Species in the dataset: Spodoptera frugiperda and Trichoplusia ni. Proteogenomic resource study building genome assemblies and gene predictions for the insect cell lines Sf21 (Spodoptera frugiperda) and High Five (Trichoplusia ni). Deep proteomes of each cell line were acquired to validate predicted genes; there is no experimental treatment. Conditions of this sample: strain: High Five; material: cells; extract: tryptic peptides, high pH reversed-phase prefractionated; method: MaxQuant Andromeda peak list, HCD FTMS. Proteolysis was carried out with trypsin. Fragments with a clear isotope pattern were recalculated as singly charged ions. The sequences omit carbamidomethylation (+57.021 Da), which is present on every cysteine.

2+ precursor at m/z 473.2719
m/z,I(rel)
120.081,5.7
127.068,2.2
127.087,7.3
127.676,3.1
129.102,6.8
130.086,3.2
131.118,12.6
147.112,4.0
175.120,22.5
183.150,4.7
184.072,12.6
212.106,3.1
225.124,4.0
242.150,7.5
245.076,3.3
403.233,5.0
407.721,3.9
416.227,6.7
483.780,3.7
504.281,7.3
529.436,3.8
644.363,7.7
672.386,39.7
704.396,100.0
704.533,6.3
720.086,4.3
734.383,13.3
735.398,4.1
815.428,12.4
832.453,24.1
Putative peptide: IQSLTLDR, probability 0.95
Mods: none; Molecular formula: C40H72N12O14; Calculated monoisotopic mass: 944.5291 Da; Intensity explained: 54%; Bonds covered: 5 of 7; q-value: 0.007; Precursor neutral mass: 944.529 Da; Residues the ladder does not order: S3-L4, L6-D7
Marked peaks: 175.120 (y1), 225.124 (b2-NH3), 242.150 (b2), 403.233 (y3), 407.721 (y7-H2O++), 504.281 (y4), 704.396 (y6), 815.428 (y7-NH3), 832.453 (y7)